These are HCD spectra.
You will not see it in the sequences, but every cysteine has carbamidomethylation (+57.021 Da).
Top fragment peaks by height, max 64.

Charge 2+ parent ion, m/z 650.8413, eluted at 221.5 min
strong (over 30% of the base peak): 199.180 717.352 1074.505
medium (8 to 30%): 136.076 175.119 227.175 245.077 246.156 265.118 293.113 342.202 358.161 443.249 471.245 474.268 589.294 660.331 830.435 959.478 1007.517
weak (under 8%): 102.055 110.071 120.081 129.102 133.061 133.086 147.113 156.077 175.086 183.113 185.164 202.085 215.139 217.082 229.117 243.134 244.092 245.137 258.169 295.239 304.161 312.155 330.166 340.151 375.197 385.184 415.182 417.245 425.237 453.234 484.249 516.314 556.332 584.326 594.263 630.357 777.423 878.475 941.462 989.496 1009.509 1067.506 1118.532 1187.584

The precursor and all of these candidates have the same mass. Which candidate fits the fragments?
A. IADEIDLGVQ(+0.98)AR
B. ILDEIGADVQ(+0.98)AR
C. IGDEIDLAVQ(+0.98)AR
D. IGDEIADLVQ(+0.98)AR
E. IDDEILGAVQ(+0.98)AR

Answer: B
Count the b and y ions that match: 5 for A, 15 for B, 6 for C, 6 for D and 6 for E.

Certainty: 0.99
Marked peaks: 102.06 [Imm-E], 175.12 [y_1], 199.18 [a_2], 215.14 [int. EI-CO], 217.08 [int. DE-CO], 227.18 [b_2], 229.12 [int. LD], 243.13 [int. EI], 244.09 [int. GAD], 245.08 [int. DE], 246.16 [y_2], 340.15 [int. LDE-H2O], 342.20 [b_3], 358.16 [int. LDE], 375.20 [y_3], 415.18 [int. DEIG], 443.25 [a_4], 453.23 [b_4-H2O], 471.25 [b_4], 474.27 [y_4], 556.33 [a_5], 584.33 [b_5], 589.29 [y_5], 660.33 [y_6], 717.35 [y_7], 830.44 [y_8], 941.46 [y_9-H2O], 959.48 [y_9], 1074.51 [y_10], 1187.58 [y_11]